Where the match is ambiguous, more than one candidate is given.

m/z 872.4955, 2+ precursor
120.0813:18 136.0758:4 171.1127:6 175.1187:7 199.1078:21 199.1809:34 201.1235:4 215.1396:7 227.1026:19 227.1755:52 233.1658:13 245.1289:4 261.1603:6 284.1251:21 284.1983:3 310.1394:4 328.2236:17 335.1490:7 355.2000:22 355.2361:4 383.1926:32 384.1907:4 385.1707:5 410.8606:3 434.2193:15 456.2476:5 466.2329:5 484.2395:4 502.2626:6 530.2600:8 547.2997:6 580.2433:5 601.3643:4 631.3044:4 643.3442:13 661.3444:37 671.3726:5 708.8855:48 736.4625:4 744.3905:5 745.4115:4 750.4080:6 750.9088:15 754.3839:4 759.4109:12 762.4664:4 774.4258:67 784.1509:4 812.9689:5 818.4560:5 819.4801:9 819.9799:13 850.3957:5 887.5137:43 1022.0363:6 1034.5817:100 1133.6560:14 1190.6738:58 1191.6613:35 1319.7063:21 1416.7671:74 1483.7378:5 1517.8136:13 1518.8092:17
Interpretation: ILTPEGVFILNLVC[+57.0215]R, very high
Calculated mass: 1742.9753 Da
Bond coverage: 13 of 14
Protein: eEF1A lysine and N-terminal methyltransferase (METTL13, Q8N6R0)
Position in protein: 604-618
Measured neutral mass: 1742.976 Da
Order not shown by the fragments: none
Ion assignments: imm(F) at 120.08, int. TP-CO at 171.11, y1 at 175.12, int. TP at 199.11, a2 at 199.18, int. LT at 215.14, int. PE at 227.10, b2 at 227.18, int. FI-CO at 233.17, int. FI at 261.16, int. PEG at 284.13, b3 at 328.22, y2 at 335.15, int. PEGV at 383.19, int. TPEG at 385.17, y3 at 434.22, int. PEGVF at 530.26, y4 at 547.30, int. PEGVFI at 643.34, y5 at 661.34, y12(2+) at 708.89, y13-H2O(2+) at 750.41, y13(2+) at 759.41, y6 at 774.43, y7 at 887.51, y8 at 1034.58, y9 at 1133.66, y10 at 1190.67, y11 at 1319.71, y12 at 1416.77, y13 at 1517.81, y13 M+1 at 1518.81

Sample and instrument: The origin of the sample is Homo sapiens. Conditions of this sample: run type: fraction series; strain: Hep3B; material: cells; health: hepatocellular carcinoma; method: Q Exactive, data-dependent LC-MS/MS; fraction: fraction 21. Peptide fragmentation: HCD.